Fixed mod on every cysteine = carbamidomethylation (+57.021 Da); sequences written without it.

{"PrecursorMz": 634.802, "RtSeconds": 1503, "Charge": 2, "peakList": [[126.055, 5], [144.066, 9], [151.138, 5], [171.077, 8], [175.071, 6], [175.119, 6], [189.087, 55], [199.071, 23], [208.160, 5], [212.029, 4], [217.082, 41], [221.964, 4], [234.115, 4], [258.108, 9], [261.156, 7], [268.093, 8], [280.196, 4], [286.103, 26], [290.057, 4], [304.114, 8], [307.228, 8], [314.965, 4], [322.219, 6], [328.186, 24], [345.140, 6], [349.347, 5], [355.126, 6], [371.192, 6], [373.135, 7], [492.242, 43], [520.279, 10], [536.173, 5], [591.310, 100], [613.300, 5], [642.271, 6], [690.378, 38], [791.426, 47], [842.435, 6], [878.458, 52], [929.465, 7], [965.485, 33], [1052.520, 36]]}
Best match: DTSSSTVVSTQ(deam)R [confident]
Modified residues: deamidation on Q11
Formula: C49H85N15O24
Share of listed intensity explained: 74%
Cleavages seen: 8 of 11
From protein: Cytotoxic granule associated RNA binding protein TIA1 (TIA1, P31483)
Residues: 90-101
Observed mass: 1267.589 Da
Stretches of unproven order: D1-T2, S9-Q11
Fragment assignments: 175.071: int. SS, 175.119: y1, 189.087: a2, 199.071: b2-18, 217.082: b2, 286.103: b3-18, 304.114: b3, 373.135: b4-18, 492.242: y4, 591.310: y5, 690.378: y6, 791.426: y7, 878.458: y8, 965.485: y9, 1052.520: y10

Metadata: The sample under study is from Homo sapiens. The sample: strain: Kit225; material: T-cells; silac mix: unstimulated (light), IL-2 5 min (medium), IL-15 5 min (heavy); method: triple SILAC, Q Exactive; extract: phosphotyrosine immunoprecipitation. Enzymatic digestion was performed using trypsin. Fragmentation was carried out by HCD.